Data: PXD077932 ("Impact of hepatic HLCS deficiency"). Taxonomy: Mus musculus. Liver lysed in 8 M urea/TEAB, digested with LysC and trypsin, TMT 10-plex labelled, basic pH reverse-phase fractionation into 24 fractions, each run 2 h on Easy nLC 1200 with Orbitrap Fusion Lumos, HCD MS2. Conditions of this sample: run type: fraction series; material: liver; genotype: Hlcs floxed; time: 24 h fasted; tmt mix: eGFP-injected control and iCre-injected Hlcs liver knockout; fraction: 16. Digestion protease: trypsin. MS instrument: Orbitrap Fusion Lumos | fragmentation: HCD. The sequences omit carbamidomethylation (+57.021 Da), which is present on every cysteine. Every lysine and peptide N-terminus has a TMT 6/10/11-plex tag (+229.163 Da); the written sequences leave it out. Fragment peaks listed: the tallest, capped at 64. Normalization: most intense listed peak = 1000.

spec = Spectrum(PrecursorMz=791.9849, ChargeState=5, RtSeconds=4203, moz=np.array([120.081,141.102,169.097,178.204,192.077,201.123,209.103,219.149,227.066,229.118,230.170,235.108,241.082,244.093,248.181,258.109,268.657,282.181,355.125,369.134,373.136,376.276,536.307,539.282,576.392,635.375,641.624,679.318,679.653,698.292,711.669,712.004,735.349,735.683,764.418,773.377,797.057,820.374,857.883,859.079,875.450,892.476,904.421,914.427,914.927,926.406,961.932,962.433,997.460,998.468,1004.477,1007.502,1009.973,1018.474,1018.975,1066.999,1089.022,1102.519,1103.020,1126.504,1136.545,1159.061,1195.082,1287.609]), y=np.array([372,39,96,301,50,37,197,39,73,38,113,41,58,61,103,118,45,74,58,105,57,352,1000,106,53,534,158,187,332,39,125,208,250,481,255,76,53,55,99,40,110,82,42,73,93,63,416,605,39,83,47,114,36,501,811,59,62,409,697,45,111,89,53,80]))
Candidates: {"AHCLSEVEHDTMPADLPAIAADFVEDQEVCK": "99%"}
Chemical formula: C164[13C]8H269N41[15N]2O57S3
Calculated monoisotopic mass: 3954.8844 Da
Intensity explained: 83%
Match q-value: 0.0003
Organism: Mus musculus
Order not shown by the fragments: A1-M12, P13-A14, A20-D22, F23-V24
What each peak is:
- Imm-F, 120.081
- internal PA-CO, 141.102
- internal PA, 169.097
- internal LS, 201.123
- internal EV, 229.118
- tag ion, 230.170
- internal DQ, 244.093
- internal QE, 258.109
- y2++, 268.657
- internal LPA, 282.181
- internal EDQ-H2O, 355.125
- internal EDQ, 373.136
- y1+, 376.276
- y2+, 536.307
- internal PAIAAD, 539.282
- y3+, 635.375
- b15+++, 641.624
- b16+++, 679.318
- b16+++ M+1, 679.653
- b17+++, 711.669
- b17+++ M+1, 712.004
- b18+++, 735.349
- b18+++ M+1, 735.683
- y4+, 764.418
- b12++, 820.374
- y5-NH3+, 875.450
- y5+, 892.476
- b14++, 904.421
- b15++, 961.932
- b15++ M+1, 962.433
- y6+, 1007.502
- b16++, 1018.474
- b16++ M+1, 1018.975
- b17++, 1066.999
- b18++, 1102.519
- b18++ M+1, 1103.020
- y7+, 1136.545
- b19++, 1159.061
- b22++, 1287.609